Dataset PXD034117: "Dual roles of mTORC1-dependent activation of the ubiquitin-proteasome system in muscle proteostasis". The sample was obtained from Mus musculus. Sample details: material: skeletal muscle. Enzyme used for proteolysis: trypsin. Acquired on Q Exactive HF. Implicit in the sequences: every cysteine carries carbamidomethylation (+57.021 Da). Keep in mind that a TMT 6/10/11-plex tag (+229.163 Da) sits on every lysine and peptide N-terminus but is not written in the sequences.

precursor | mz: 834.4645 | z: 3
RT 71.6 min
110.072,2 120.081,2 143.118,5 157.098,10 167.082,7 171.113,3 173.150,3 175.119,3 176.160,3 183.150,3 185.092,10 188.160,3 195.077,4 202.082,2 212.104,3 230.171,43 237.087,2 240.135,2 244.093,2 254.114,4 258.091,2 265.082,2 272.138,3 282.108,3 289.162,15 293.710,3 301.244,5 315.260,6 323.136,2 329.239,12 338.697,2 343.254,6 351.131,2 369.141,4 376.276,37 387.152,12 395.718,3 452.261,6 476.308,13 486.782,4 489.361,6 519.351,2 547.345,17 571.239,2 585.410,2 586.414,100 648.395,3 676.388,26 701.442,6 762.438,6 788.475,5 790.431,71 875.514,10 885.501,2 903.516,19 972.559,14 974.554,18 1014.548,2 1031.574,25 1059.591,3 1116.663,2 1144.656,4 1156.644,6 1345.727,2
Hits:
1) VFAENLAGLSNPSPSSDPIK - 99%
PTMs: only the fixed ones | Elemental formula: C106[13C]8H183N25[15N]2O35 | Matched intensity: 84% | Cleavages seen: 17 of 19 | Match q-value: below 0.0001 | From protein: Titin (Ttn, A2ASS6) | Location: 19566-19585 | Organism: Mus musculus | Observed mass: 2500.372 Da
Peaks accounted for: immonium F at 120.08, internal GL-CO at 143.12, internal PS-CO at 157.10, internal PS-H2O at 167.08, internal GL at 171.11, internal PS at 185.09, internal SN at 202.08, internal NP at 212.10, whole tag at 230.17, internal EN at 244.09, y(3)²⁺ at 293.71, a(1) at 301.24, b(1) at 329.24, y(1) at 376.28, internal PSSD at 387.15, b(2) at 476.31, y(7)²⁺ at 486.78, y(2) at 489.36, a(3) at 519.35, b(3) at 547.35, internal PSPSSD at 571.24, y(3) at 586.41, a(4) at 648.40, b(4) at 676.39, y(4) at 701.44, a(5) at 762.44, y(5) at 788.48, b(5) at 790.43, b(6)-H2O at 885.50, b(6) at 903.52, y(7) at 972.56, b(7) at 974.55, b(8)-NH3 at 1014.55, b(8) at 1031.57, y(8) at 1059.59, a(9) at 1116.66, b(9) at 1144.66, y(9) at 1156.64, b(11) at 1345.73